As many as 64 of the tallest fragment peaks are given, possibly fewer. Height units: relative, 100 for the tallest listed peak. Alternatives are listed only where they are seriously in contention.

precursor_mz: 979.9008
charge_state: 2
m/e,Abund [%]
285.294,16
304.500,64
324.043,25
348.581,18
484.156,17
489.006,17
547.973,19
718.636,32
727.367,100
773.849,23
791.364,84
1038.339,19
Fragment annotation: 791.364 is y7
Ranked matches:
* SESEM[+15.9949]ETDSGVPQNTGM[+15.9949]K | 0.60
Precursor neutral mass: 1957.787 Da

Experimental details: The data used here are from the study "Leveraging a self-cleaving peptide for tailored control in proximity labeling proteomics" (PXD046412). Sample from Homo sapiens. Sample conditions: material: cells; extract: streptavidin pull-down of biotinylated proteins. Digest: trypsin. Instrument used: Q Exactive HF. Peaks come from MaxQuant's processed lists, in which most multiply charged fragments are given as 1+.